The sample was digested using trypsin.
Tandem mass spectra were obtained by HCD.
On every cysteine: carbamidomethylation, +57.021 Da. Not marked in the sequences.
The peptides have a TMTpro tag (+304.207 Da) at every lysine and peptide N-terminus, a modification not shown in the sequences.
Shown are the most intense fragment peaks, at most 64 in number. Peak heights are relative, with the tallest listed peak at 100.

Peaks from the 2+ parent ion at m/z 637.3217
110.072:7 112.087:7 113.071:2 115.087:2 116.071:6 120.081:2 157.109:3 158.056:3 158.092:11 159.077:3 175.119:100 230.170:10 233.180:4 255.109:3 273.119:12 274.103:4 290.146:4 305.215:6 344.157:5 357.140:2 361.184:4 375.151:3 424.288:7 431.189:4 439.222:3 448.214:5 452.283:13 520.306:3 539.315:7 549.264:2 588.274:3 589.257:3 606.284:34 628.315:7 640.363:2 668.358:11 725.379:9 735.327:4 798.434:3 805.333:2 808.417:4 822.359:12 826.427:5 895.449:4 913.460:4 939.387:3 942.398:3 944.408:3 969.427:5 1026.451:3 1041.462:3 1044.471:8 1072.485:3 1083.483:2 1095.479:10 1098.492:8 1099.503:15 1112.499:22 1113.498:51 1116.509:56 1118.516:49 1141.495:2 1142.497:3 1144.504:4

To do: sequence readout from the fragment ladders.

Precursor neutral mass is 1272.629 Da (m/z 637.3217, charge state 2+).

y ladder as read from the C-terminus, with water plus a proton (19.018) as the base:
y1 175.119: +156.101 = R
y2 290.146: +115.027 = D
y3 361.184: +71.038 = A
y4 448.214: +87.030 = S
y5 549.264: +101.050 = T
y6 606.284: +57.020 = G
y7 735.327: +129.043 = E
y8 822.359: +87.032 = S
The whole peptide (MH+) lies 451.28 above the last y ion, matching F with the terminal +304.21

b series, N-terminal end first, starting from the mass of a proton (1.007):
b1 452.283: +451.276 = F with the terminal +304.21
b2 539.315: +87.032 = S
b3 668.358: +129.043 = E
b4 725.379: +57.021 = G
b5 826.427: +101.048 = T
b6 913.460: +87.033 = S
Beyond the last b ion, up to the whole peptide (MH+, less water): 342.17 = maybe R + W; order not shown

FSEGTSADR matches; calculated mass 1272.627 Da.

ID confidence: confident, 99%
Peak identities: 112.087 -> immonium R-NH3, 120.081 -> immonium F, 157.109 -> y1-H2O, 158.092 -> y1-NH3, 159.077 -> int GT, 175.119 -> y1, 273.119 -> y2-NH3, 274.103 -> int SEG, 290.146 -> y2, 305.215 -> whole tag, 344.157 -> y3-NH3, 361.184 -> y3, 375.151 -> int SEGT, 424.288 -> a1, 431.189 -> y4-NH3, 448.214 -> y4, 452.283 -> b1, 539.315 -> b2, 549.264 -> y5, 588.274 -> y6-H2O, 589.257 -> y6-NH3, 606.284 -> y6, 628.315 -> prec-H2O++, 640.363 -> a3, 668.358 -> b3, 725.379 -> b4, 735.327 -> y7, 798.434 -> a5, 805.333 -> y8-NH3, 808.417 -> b5-H2O, 822.359 -> y8, 826.427 -> b5, 895.449 -> b6-H2O, 913.460 -> b6